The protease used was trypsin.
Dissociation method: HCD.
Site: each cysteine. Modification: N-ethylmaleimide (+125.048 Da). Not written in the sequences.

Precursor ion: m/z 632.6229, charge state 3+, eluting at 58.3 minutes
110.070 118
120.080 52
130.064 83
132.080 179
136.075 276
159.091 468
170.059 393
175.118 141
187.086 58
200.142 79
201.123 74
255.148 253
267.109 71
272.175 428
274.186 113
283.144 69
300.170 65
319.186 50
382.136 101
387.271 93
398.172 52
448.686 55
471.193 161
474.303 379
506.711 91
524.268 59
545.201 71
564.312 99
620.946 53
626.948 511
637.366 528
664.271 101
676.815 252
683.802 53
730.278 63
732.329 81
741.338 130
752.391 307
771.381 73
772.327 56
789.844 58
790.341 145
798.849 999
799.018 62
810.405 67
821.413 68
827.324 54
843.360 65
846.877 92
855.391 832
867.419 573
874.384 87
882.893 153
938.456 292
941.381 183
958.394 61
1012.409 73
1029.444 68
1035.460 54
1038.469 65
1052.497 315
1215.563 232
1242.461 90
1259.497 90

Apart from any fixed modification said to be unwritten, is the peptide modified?
Yes. Modification(s): deamidation on N9.

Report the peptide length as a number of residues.
It contains 15 residues.

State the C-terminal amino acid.
R (arginine).

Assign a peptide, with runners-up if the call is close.
WLDEHYNAN[+0.9840]DYSIVR
Certainty: almost certain
Next best: none

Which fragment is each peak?
175.118 y1, 274.186 y2, 387.271 y3, 474.303 y4, 637.366 y5, 319.186 y5(2+), 752.391 y6, 867.419 y7, 938.456 y8, 1052.497 y9, 1215.563 y10, 676.815 y11(2+), 741.338 y12(2+), 798.849 y13(2+), 855.391 y14(2+), 300.170 b2, 1029.444 b8, 1259.497 b10, 732.329 y12-18(2+), 789.844 y13-18(2+), 790.341 y13-17(2+), 846.877 y14-17(2+), 941.381 b7-17, 471.193 b7-17(2+), 1012.409 b8-17, 506.711 b8-17(2+), 1242.461 b10-17, 272.175 a2, 626.948 p-17(3+), 201.123 SI internal, 267.109 EH internal, 382.136 DEH internal, 545.201 DEHY internal, 110.070 immonium H, 136.075 immonium Y, 159.091 immonium W